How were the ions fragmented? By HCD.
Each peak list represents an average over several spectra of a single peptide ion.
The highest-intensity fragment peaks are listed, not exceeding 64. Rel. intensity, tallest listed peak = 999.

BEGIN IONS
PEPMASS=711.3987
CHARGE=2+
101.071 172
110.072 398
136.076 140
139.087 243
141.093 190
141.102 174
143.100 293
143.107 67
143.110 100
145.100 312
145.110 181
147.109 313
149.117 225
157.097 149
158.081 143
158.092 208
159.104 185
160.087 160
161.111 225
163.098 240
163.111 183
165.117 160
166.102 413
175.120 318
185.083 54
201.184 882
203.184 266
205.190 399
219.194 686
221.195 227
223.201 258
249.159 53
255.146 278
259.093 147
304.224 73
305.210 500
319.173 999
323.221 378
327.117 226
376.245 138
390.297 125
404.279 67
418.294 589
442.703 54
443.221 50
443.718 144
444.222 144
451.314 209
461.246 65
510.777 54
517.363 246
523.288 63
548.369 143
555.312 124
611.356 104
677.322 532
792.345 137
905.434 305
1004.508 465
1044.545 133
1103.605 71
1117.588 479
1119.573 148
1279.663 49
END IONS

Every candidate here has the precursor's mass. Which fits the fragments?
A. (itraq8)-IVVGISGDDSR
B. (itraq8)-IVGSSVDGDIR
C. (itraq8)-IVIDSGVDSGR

(itraq8)-IVIDSGVDSGR, listed as C. Ion matches (b and y): 5 for A, 5 for B and 9 for C.

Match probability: 99%
Annotation: 158.092 [y1-NH3] | 175.120 [y1] | 305.210 [tag ion] | 319.173 [y3] | 390.297 [a1] | 418.294 [b1] | 444.222 [y9-H2O²⁺] | 517.363 [b2] | 677.322 [y7] | 792.345 [y8] | 905.434 [y9] | 1004.508 [y10] | 1103.605 [b8]